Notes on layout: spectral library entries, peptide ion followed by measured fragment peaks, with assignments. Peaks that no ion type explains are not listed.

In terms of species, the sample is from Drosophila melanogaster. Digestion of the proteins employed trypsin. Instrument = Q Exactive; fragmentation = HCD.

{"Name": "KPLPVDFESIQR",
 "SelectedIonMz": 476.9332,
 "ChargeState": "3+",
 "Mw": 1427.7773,
 "peakList": [[894.432, 53, "y7+"], [797.455, 113, "b7+"], [779.406, 77, "y6+"], [650.387, 306, "b6+"], [632.333, 216, "y5+"], [614.326, 120, "y5-H2O+"], [535.360, 72, "b5+"], [522.294, 31, "internal PLPVD"], [503.293, 651, "y4+"], [485.280, 29, "y4-H2O+"], [459.220, 28, "internal PVDF"], [436.292, 117, "b4+"], [425.237, 34, "internal LPVD"], [418.282, 33, "b4-H2O+"], [416.262, 121, "y3+"], [339.239, 215, "b3+"], [321.228, 155, "b3-H2O+"], [312.154, 139, "internal PVD"], [303.177, 209, "y2+"], [286.150, 120, "y2-NH3+"], [277.119, 40, "internal FE"], [249.123, 66, "internal FE-CO"], [226.155, 82, "b2+"], [211.143, 40, "internal PL"], [201.123, 47, "internal SI"], [197.128, 46, "internal PV"], [183.149, 31, "internal PL-CO"], [175.119, 235, "y1+"], [173.128, 101, "internal SI-CO"], [169.133, 63, "internal PV-CO"], [158.093, 29, "y1-NH3+"], [120.081, 1000, "F immonium"], [102.055, 227, "E immonium"], [101.071, 44, "Q immonium"]]}
Probability correct: 99%

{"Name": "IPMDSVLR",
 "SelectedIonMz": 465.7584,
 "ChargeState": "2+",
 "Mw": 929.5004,
 "peakList": [[817.423, 549, "y7+"], [800.400, 31, "y7-NH3+"], [720.370, 1000, "y6+"], [589.330, 860, "y5+"], [572.302, 24, "y5-NH3+"], [571.318, 23, "y5-H2O+"], [474.303, 429, "y4+"], [431.159, 21, "internal PMDS"], [415.215, 20, "internal DSVL"], [409.215, 808, "y7++"], [387.271, 37, "y3+"], [344.128, 98, "internal PMD"], [334.106, 21, "internal MDS"], [302.135, 22, "internal DSV"], [288.202, 46, "y2+"], [271.176, 62, "y2-NH3+"], [229.100, 142, "internal PM"], [211.144, 70, "b2+"], [201.106, 366, "internal PM-CO"], [187.108, 18, "internal SV"], [183.149, 87, "a2+"], [175.119, 222, "y1+"], [158.092, 36, "y1-NH3+"], [112.087, 18, "R-NH3 immonium"], [104.053, 50, "M immonium"]]}
Probability correct: 99%